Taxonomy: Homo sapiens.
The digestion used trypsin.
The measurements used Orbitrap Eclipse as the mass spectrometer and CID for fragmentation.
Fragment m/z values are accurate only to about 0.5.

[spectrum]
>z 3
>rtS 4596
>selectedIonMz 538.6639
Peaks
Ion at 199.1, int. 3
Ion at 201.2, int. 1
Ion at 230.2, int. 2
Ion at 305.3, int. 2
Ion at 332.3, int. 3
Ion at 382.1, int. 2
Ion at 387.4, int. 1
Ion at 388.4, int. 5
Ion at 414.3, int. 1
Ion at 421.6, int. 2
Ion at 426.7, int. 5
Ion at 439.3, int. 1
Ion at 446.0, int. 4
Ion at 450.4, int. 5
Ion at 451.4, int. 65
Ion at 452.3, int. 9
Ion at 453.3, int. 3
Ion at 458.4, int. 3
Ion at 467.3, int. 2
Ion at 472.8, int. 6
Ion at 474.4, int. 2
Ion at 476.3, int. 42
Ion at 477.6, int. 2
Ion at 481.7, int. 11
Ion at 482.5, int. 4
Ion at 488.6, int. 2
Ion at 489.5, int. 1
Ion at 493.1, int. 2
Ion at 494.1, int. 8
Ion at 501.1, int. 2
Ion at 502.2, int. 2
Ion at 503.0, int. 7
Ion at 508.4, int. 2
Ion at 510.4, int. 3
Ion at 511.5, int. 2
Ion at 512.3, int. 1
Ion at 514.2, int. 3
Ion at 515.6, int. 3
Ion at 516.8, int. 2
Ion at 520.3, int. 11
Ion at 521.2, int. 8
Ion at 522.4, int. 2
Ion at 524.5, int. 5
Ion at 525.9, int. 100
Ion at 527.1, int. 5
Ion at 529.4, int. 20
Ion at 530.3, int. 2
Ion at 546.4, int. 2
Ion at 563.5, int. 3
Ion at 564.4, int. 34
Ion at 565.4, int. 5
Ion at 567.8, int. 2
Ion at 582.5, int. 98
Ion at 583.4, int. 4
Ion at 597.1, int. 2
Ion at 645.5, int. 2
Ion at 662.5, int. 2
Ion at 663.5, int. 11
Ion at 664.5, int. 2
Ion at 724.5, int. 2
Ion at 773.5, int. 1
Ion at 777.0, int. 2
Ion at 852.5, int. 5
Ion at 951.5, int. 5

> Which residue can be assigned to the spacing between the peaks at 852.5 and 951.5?
The step is 99.0; valine (V) has residue mass 99.1 and matches it.

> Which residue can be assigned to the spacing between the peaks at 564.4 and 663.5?
The separation is 99.1, consistent with valine (V) at residue mass 99.1.

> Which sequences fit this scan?
[TMTpro]-DVDFAVVLK[TMTpro], highly likely, 85%

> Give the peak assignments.
y3++ (332.3), b5++ (426.7), y1 (451.4), y1 13C (452.3), b6++ (476.3), b7++ (525.9), y2 (564.4), y2 13C (565.4), b8++ (582.5), y3 (663.5), y3 13C (664.5), b5 (852.5), b6 (951.5)

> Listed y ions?
y1, y2 and y3.

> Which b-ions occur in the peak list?
b5, b6, b7 and b8.